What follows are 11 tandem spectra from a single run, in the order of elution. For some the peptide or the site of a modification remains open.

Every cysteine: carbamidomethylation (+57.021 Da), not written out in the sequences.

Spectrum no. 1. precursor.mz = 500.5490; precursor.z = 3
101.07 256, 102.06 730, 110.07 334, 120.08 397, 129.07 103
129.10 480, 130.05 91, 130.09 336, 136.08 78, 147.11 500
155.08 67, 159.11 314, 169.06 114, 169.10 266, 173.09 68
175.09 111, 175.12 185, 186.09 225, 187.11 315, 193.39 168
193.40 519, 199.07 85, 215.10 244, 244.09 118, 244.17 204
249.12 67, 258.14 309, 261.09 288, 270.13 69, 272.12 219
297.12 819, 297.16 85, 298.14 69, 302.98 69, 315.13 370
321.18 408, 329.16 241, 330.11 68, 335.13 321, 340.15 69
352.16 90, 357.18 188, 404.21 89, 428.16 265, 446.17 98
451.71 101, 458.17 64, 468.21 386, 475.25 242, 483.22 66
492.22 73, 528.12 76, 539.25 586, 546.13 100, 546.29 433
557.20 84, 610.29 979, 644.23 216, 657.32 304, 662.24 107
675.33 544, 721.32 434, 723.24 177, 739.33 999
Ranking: {"EGQMESVEAAM(ox)SSK": 0.99}
Explained intensity: 68%; From protein: Thyroxine-binding globulin (SERPINA7, P05543); Residues: 274-287; Order taken from the database: E1-Q3, E5-S6
Ion assignments: Q immonium 101.07; a1 102.06; y1-H2O 129.10; y1-NH3 130.09; y1 147.11; int. SV-CO 159.11; b2-H2O 169.06; int. SV-H2O 169.10; int. GQ 186.09; int. SV 187.11; int. ME 261.09; y5^2 270.13; int. EAA 272.12; b3-H2O 297.12; b3 315.13; y3 321.18; y4-CH4SO 404.21; b4-H2O 428.16; b4 446.17; y4 468.21; y5-CH4SO 475.25; y5 539.25; y6-CH4SO 546.29; b5-H2O 557.20; y6 610.29; b6-H2O 644.23; b6 662.24; y7-CH4SO 675.33; y7-H2O 721.32; y7 739.33

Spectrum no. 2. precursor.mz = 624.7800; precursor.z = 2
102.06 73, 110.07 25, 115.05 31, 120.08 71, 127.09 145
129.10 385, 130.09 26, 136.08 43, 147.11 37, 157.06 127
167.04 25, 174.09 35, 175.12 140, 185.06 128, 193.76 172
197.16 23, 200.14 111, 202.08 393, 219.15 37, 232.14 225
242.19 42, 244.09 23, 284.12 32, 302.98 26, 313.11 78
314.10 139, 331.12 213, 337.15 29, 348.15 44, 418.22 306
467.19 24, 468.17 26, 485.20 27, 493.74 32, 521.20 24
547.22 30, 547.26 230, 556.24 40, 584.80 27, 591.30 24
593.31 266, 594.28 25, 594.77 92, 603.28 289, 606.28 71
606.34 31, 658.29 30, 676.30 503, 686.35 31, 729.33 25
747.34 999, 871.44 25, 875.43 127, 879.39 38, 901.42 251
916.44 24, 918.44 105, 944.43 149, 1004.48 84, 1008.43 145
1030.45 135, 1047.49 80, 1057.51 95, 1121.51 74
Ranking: {"SNEK(carb)AEEWGR": 0.90}
Explained intensity: 57%; From protein: Serum amyloid A-4 protein (SAA4, P35542); Residues: 104-113; Order taken from the database: S1-N2
Ion assignments: E immonium 102.06; a2 174.09; y1 175.12; b2-NH3 185.06; b2 202.08; y2 232.14; int. NE 244.09; b3-H2O 313.11; b3-NH3 314.10; b3 331.12; y3 418.22; b4-NH3 485.20; y4 547.26; b5-NH3 556.24; y5-H2O 658.29; y5 676.30; y6-H2O 729.33; y6 747.34; y7-NH3 901.42; y7 918.44; y8-NH3 1030.45; y8 1047.49

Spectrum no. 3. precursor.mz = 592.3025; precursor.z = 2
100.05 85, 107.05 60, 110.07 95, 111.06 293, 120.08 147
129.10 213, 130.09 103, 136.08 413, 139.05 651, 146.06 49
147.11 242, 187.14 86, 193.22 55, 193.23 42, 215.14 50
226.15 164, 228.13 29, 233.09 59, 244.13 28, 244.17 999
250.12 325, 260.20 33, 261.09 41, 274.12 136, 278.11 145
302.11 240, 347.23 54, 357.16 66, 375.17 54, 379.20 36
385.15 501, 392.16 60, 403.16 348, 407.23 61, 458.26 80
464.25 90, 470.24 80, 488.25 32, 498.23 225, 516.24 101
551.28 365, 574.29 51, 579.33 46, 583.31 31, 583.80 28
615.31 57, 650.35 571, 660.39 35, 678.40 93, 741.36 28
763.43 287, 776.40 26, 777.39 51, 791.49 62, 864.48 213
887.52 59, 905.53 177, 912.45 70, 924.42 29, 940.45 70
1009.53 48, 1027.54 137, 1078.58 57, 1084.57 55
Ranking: {"(ac)-GGYTLVSGYPK": 0.99}
Explained intensity: 60%; From protein: Hemopexin (HPX, P02790); Residues: 333-343; Order taken from the database: none
Ion assignments: y1-H2O 129.10; y1-NH3 130.09; Y immonium 136.08; b2-H2O 139.05; y1 147.11; int. TL-CO 187.14; int. TL 215.14; y2-H2O 226.15; int. VSG 244.13; y2 244.17; b3-H2O 302.11; b4-H2O 403.16; y3 407.23; y4 464.25; b5-H2O 516.24; y5 551.28; b6-H2O 615.31; y6 650.35; y7 763.43; y8 864.48; y9-H2O 1009.53; y9 1027.54; y10 1084.57

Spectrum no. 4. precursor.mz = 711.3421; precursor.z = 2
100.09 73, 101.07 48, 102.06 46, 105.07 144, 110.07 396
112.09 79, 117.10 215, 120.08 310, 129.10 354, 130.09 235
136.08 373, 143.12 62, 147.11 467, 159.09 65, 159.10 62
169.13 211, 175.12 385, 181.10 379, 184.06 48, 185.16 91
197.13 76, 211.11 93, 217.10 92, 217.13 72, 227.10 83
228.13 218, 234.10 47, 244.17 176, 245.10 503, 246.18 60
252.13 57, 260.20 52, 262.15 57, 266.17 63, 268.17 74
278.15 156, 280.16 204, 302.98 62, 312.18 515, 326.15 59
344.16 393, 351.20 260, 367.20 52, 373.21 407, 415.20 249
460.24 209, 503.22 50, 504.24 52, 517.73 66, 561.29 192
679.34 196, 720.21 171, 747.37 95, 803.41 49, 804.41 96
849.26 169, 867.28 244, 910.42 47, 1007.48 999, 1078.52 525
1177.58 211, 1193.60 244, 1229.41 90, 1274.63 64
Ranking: {"M(ox)PVAPYWTSPEK": 0.99}
Explained intensity: 60%; From protein: Fibroblast growth factor receptor 1 (FGFR1, P11362); Residues: 149-160; Order taken from the database: P10-E11
Ion assignments: E immonium 102.06; y1-H2O 129.10; y1-NH3 130.09; Y immonium 136.08; y1 147.11; W immonium 159.09; int. PV-CO 169.13; b2-CH4SO 181.10; int. PV 197.13; a2 217.10; int. PE 227.10; b2 245.10; int. PVA 268.17; b3-CH4SO 280.16; b3-H2O 326.15; b3 344.16; b4-CH4SO 351.20; y3 373.21; b4 415.20; y4 460.24; y8^2 504.24; y5 561.29; precursor-CH4SO^2 679.34; y6 747.37; y7 910.42; y8 1007.48; y9 1078.52; y10 1177.58; y11 1274.63

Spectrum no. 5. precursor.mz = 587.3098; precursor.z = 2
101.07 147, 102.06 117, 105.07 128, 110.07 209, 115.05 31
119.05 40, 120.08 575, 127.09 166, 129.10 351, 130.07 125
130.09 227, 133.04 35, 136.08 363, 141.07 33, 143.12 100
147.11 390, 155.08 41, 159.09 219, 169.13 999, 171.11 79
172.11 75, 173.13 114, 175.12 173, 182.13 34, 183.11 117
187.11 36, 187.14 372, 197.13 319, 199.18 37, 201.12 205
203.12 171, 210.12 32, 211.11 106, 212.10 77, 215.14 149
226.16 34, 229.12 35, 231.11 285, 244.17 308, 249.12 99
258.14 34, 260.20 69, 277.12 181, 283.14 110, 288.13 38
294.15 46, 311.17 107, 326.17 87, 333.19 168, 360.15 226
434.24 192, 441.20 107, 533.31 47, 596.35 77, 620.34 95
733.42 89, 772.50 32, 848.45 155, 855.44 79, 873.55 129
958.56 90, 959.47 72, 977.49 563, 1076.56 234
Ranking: {"PVEDLSVTWK": 0.99}
Explained intensity: 44%; From protein: Protein sidekick-1 (SDK1, Q7Z5N4); Residues: 321-330; Order taken from the database: none
Ion assignments: E immonium 102.06; y1-H2O 129.10; y1-NH3 130.09; y1 147.11; W immonium 159.09; a2 169.13; b2 197.13; b3 326.17; y2 333.19; y3 434.24; b4 441.20; y4 533.31; y5 620.34; y6 733.42; y7 848.45; y8-H2O 959.47; y8 977.49; y9 1076.56

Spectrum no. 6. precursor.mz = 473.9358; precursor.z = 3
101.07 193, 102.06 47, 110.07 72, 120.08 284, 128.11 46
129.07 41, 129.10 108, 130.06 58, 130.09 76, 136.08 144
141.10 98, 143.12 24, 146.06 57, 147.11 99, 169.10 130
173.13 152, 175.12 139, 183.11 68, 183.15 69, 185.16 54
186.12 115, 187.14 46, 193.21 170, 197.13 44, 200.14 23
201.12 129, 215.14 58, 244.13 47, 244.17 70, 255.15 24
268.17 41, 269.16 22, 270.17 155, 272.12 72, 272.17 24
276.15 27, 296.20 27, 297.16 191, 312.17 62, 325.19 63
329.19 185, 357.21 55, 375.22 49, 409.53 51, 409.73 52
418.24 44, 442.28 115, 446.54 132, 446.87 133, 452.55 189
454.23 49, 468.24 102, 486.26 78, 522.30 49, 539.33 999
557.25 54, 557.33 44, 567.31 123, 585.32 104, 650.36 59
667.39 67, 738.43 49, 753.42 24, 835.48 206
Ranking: {"VTLN(deam)GVPAQPLGPR": 0.99}
Explained intensity: 62%; From protein: Intercellular adhesion molecule 1 (ICAM1, P05362); Residues: 340-353; Order taken from the database: V1-T2, L3-G5
Ion assignments: Q immonium 101.07; int. PA-CO 141.10; int. PA 169.10; a2 173.13; y1 175.12; b2-H2O 183.11; int. TL-CO 187.14; int. VP 197.13; b2 201.12; int. TL 215.14; y2-NH3 255.15; int. VPA 268.17; y5^2 270.17; int. N(deam)GV 272.12; y2 272.17; b3-H2O 296.20; int. PAQ 297.16; y3-NH3 312.17; y3 329.19; y8-NH3^2 409.73; y8^2 418.24; y4 442.28; b5-H2O 468.24; b5 486.26; y5-NH3 522.30; y5 539.33; a6 557.33; b6-H2O 567.31; b6 585.32; y6-NH3 650.36; y6 667.39; y7 738.43; b8 753.42; y8 835.48

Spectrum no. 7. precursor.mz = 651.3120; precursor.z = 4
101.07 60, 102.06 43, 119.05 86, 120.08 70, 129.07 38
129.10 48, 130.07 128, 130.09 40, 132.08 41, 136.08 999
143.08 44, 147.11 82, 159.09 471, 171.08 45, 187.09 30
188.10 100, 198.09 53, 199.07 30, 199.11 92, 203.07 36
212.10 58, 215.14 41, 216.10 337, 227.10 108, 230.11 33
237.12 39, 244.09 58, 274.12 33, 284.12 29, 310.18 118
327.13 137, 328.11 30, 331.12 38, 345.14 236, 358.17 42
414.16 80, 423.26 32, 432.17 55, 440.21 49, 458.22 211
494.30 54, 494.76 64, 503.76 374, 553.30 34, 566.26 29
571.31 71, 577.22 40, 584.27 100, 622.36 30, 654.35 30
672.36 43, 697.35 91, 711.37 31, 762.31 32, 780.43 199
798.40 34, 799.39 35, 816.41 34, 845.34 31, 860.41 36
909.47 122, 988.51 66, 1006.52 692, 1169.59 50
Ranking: {"NTEILTGSWSDQTYPEGTQAIYK": 0.99}
Explained intensity: 86%; From protein: Complement factor H (CFH, P08603); Residues: 29-51; Order taken from the database: N1-T2, G7-S8, W9-T13, G17-T18
Ion assignments: Q immonium 101.07; E immonium 102.06; y1-H2O 129.10; y1-NH3 130.09; Y immonium 136.08; y1 147.11; W immonium 159.09; a2 188.10; b2-H2O 198.09; b2-NH3 199.07; int. PE-CO 199.11; int. SD 203.07; int. QT-H2O 212.10; int. LT 215.14; b2 216.10; int. PE 227.10; int. QT 230.11; int. DQ 244.09; int. SW 274.12; int. PEG 284.12; y2 310.18; b3-H2O 327.13; b3-NH3 328.11; int. SDQ 331.12; b3 345.14; int. GTQA 358.17; y3 423.26; int. SDQT 432.17; b4-H2O 440.21; b4 458.22; y4 494.30; y9-H2O^2 494.76; y9^2 503.76; b5-H2O 553.30; b5 571.31; int. PEGTQA 584.27; y5 622.36; b6-H2O 654.35; b6 672.36; b7-H2O 711.37; y7 780.43; b8-H2O 798.40; b8 816.41; y8 909.47; y9-H2O 988.51; y9 1006.52; y10 1169.59

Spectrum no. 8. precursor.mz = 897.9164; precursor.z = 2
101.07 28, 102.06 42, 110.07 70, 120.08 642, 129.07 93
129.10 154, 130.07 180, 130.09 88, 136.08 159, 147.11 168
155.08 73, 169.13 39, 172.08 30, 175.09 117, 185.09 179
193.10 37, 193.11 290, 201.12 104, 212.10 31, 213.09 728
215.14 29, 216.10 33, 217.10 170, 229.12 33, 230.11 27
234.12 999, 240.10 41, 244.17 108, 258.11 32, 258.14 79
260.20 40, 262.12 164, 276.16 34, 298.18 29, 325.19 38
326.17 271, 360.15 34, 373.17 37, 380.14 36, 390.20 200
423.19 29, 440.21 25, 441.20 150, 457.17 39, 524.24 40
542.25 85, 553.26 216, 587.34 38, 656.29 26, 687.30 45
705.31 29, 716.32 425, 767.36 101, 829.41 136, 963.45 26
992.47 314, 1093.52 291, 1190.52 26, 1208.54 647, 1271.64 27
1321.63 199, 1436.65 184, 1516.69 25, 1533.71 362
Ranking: {"NFPDLN(deam)TYIYYNEK": 0.99}
Explained intensity: 81%; From protein: Carboxypeptidase N catalytic chain (CPN1, P15169); Residues: 162-175; Order taken from the database: N1-F2
Ion assignments: E immonium 102.06; F immonium 120.08; y1-H2O 129.10; y1-NH3 130.09; Y immonium 136.08; y1 147.11; int. PD-CO 185.09; int. DL-CO 201.12; int. PD 213.09; int. DL 229.12; a2 234.12; y2-H2O 258.14; b2 262.12; y2 276.16; int. PDL 326.17; int. FPD 360.15; y3-NH3 373.17; int. N(deam)TY 380.14; y3 390.20; int. YIY 440.21; int. PDLN(deam) 441.20; b4-NH3 457.17; int. PDLN(deam)T 542.25; y4 553.26; int. PDLN(deam)TY 705.31; y5 716.32; y12^2 767.36; y6 829.41; y7 992.47; y8 1093.52; y9-H2O 1190.52; y9 1208.54; y10 1321.63; y11 1436.65; y12-NH3 1516.69; y12 1533.71

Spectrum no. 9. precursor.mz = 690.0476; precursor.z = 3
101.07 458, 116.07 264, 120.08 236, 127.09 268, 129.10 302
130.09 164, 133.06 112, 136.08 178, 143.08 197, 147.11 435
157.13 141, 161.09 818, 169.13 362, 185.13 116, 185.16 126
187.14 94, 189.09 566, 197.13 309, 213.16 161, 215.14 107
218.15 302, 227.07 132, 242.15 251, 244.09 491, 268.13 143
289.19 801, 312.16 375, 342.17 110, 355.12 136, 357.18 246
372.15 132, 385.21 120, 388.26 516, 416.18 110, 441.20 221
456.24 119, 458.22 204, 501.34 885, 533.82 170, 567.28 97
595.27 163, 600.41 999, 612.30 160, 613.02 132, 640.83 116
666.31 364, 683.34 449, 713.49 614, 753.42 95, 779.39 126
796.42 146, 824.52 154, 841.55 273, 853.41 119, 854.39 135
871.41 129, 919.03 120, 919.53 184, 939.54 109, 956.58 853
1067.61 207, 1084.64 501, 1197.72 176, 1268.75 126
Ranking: {"(carb)-TSPVDEKALQDQLVLVAAK": 0.50, "TSPVDEK(carb)ALQDQLVLVAAK": 0.45}
Same sequence; the site is what is uncertain.
From protein: Angiotensinogen (AGT, P01019); Residues: 67-85
Ion assignments for the leading candidate: Q immonium 101.07; y1-H2O 129.10; y1-NH3 130.09; int. AA 143.08; y1 147.11; int. AL-CO 157.13; int. PV-CO 169.13; int. AL 185.13; int. LV-CO 185.16; int. PV 197.13; int. LV 213.16; y2 218.15; int. LQ 242.15; int. QD 244.09; y3 289.19; int. PVD 312.16; int. LQD 357.18; int. QDQ 372.15; y4 388.26; int. PVDE 441.20; int. DQLV 456.24; y5 501.34; y10-H2O^2 533.82; y6 600.41; y17^3 613.02; y7 713.49; y8-NH3 824.52; y8 841.55; b8-H2O 853.41; b8-NH3 854.39; b8 871.41; y17^2 919.03; y17^2 M+1 919.53; y9-NH3 939.54; y9 956.58; y10-NH3 1067.61; y10 1084.64; y11 1197.72; y12 1268.75

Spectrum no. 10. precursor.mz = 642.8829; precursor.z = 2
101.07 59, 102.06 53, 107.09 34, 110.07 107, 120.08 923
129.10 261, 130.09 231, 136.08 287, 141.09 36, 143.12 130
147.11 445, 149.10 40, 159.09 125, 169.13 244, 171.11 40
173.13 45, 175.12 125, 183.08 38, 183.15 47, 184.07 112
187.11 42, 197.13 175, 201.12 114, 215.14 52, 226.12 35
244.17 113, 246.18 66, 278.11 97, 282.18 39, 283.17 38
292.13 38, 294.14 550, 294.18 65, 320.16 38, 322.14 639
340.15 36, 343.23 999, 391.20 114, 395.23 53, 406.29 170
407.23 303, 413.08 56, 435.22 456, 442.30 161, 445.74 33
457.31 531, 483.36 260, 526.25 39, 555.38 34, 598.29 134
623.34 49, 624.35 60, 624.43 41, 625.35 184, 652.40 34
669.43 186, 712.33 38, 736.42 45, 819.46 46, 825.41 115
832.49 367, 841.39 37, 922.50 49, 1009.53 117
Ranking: {"(ac)-LSPIYNLVPVK": 0.99}
Explained intensity: 32%; From protein: Complement component C9 (C9, P02748); Residues: 473-483; Order taken from the database: L1-I4
Ion assignments: y1-H2O 129.10; y1-NH3 130.09; Y immonium 136.08; y1 147.11; a2 215.14; y2 246.18; y3 343.23; int. IYN 391.20; y4 442.30; y5 555.38; y6-NH3 652.40; y6 669.43; y7 832.49

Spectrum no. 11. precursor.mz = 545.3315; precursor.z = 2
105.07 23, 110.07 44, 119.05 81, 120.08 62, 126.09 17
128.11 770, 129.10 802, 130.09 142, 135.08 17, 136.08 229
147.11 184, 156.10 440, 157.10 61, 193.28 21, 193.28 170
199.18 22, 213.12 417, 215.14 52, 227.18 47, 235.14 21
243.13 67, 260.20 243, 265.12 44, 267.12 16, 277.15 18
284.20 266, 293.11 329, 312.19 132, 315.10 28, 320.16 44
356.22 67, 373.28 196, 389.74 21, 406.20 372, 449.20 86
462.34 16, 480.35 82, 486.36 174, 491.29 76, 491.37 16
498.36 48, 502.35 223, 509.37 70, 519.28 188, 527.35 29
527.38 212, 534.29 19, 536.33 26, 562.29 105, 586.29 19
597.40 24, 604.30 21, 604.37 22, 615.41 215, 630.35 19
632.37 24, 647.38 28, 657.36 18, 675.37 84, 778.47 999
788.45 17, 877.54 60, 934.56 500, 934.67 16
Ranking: {"(ac)-LGVYELLLK": 0.99}
Explained intensity: 82%; From protein: Inter-alpha-trypsin inhibitor heavy chain H4 (ITIH4, Q14624); Residues: 154-162; Order taken from the database: none
Ion assignments: a1 128.11; y1-H2O 129.10; y1-NH3 130.09; Y immonium 136.08; y1 147.11; b1 156.10; int. GV 157.10; int. LL-CO 199.18; b2 213.12; int. EL-CO 215.14; int. LL 227.18; int. EL 243.13; y2 260.20; int. YE-CO 265.12; a3 284.20; int. YE 293.11; b3 312.19; int. GVY 320.16; int. ELL 356.22; y3 373.28; y6^2 389.74; int. YEL 406.20; int. GVYE 449.20; y4 486.36; int. YELL 519.28; precursor-H2O^2 536.33; b5-H2O 586.29; y5-H2O 597.40; b5 604.30; y5 615.41; y6 778.47; y7 877.54; y8 934.56

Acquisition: Sample organism: Homo sapiens. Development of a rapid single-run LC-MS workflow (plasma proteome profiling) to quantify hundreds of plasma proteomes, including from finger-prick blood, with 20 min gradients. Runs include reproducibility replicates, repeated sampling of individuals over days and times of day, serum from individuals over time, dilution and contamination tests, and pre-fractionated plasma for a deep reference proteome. The sample: extract: depleted plasma, basic reversed-phase peptide fraction; fraction: 8. Digestion: trypsin. Fragmentation: HCD.